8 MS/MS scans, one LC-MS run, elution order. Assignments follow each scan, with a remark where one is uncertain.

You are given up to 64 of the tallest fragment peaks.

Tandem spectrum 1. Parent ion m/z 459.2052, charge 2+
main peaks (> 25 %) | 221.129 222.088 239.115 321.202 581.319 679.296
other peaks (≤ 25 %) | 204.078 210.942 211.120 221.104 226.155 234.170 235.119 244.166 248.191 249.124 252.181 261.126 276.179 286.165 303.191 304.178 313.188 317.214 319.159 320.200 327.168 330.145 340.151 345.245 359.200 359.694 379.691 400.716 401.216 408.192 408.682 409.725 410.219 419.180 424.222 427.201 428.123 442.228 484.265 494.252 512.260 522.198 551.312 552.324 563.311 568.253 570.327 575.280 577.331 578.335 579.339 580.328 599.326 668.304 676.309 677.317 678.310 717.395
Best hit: unknown
Observed mass: 916.396 Da

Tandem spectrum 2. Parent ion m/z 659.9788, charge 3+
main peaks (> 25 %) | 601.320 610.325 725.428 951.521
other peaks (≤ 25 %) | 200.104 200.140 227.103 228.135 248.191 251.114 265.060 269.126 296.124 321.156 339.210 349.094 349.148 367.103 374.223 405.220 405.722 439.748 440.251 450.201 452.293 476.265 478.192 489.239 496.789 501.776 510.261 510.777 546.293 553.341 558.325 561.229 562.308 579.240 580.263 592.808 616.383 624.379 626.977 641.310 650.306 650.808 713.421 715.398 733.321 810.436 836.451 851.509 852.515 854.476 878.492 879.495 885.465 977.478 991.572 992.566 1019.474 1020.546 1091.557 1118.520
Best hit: not identified
Observed mass: 1976.915 Da

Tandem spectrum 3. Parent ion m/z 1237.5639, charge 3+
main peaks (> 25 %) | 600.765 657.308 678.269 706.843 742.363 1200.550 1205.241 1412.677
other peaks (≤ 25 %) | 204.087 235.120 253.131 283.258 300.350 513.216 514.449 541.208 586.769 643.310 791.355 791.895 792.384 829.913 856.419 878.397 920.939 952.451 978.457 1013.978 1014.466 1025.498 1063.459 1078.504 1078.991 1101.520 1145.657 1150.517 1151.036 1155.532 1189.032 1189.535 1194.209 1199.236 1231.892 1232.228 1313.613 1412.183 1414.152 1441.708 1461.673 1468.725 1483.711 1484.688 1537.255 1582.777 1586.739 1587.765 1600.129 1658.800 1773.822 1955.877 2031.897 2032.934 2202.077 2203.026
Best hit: no confident match
Observed mass: 3709.670 Da

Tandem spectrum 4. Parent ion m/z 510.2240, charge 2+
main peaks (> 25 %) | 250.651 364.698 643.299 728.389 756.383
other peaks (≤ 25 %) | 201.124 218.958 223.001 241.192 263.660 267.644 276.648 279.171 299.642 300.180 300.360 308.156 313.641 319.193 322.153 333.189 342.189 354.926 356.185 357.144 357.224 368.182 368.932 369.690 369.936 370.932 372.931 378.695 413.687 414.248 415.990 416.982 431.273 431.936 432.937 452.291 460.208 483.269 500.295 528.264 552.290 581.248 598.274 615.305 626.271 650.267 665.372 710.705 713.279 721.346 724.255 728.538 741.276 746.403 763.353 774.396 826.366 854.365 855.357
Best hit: none found
Observed mass: 1018.433 Da

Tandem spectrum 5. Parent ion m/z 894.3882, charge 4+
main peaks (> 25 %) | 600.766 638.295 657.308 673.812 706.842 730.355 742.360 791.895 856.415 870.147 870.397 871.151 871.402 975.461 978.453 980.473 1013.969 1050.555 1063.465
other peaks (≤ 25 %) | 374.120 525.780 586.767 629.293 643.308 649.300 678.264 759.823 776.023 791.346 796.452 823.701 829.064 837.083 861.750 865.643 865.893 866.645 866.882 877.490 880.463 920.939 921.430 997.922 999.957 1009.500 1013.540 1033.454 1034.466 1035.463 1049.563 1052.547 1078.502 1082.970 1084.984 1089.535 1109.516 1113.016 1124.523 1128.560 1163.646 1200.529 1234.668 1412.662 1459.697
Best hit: no reliable match
Observed mass: 3573.524 Da

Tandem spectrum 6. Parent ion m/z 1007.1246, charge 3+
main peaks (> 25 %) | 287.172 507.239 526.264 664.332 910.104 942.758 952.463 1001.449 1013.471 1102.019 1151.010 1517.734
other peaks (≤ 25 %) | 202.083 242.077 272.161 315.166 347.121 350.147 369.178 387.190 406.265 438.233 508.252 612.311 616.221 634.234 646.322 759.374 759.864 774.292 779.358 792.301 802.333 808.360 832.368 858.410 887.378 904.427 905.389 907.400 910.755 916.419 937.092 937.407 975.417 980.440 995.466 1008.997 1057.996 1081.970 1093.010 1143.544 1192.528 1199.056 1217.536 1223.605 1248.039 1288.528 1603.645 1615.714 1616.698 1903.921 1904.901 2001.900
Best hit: unknown
Observed mass: 3018.352 Da

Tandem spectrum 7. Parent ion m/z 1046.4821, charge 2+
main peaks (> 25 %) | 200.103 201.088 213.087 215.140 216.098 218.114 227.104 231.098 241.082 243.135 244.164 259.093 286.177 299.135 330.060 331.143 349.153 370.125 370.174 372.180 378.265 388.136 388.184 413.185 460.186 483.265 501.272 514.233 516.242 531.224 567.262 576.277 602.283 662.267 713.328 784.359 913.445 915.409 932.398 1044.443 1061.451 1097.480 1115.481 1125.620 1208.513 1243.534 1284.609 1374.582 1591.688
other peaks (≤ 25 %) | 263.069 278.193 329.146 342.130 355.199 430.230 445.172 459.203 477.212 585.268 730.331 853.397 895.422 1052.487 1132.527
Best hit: ISQTAPEWTAQAMEAQMAQ, strong, 90%
Molecular formula: C88H138N24O31S2 | Cleavages seen: 7 of 18 | Protein match: COP9 signalosome complex subunit 4 (COPS4, Q9BT78) | Observed mass: 2090.950 Da
Matched peaks: 200.103 (y2-H2O), 201.088 (y2-NH3), 218.114 (y2), 329.146 (int. EAQ), 331.143 (y3-H2O), 349.153 (y3), 388.184 (int. SQTA), 413.185 (int. PEW), 430.230 (b4), 459.203 (y4-H2O), 460.186 (y4-NH3), 477.212 (y4), 483.265 (b5-H2O), 501.272 (b5), 514.233 (int. PEWT), 531.224 (y5-NH3), 585.268 (int. PEWTA), 713.328 (int. PEWTAQ), 895.422 (b8-H2O), 913.445 (b8), 1061.451 (y10-NH3), 1284.609 (b12), 1591.688 (y14)

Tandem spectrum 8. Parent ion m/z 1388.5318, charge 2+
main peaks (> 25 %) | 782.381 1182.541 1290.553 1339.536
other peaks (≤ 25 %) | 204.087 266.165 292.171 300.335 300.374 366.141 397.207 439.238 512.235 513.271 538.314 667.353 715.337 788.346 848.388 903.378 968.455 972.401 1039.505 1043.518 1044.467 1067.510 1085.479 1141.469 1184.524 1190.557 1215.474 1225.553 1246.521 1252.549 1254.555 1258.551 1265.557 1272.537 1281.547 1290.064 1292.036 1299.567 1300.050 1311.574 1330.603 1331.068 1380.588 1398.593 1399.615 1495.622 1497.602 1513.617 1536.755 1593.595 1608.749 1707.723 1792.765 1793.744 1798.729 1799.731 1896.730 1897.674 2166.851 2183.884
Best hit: no confident match
Observed mass: 2775.049 Da

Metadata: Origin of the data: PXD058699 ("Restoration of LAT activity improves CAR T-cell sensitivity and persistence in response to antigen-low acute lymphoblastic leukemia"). The sample was prepared from Homo sapiens. Sample details: strain: Jurkat (CD22BBz CAR clone) co-incubated with NALM6; material: cells; time: 15 min co-incubation; extract: phosphopeptides (TiO2 and Fe-NTA enrichment); fraction: high pH fraction 11. The proteins had been digested by trypsin. Setup: Q Exactive HF-X, HCD.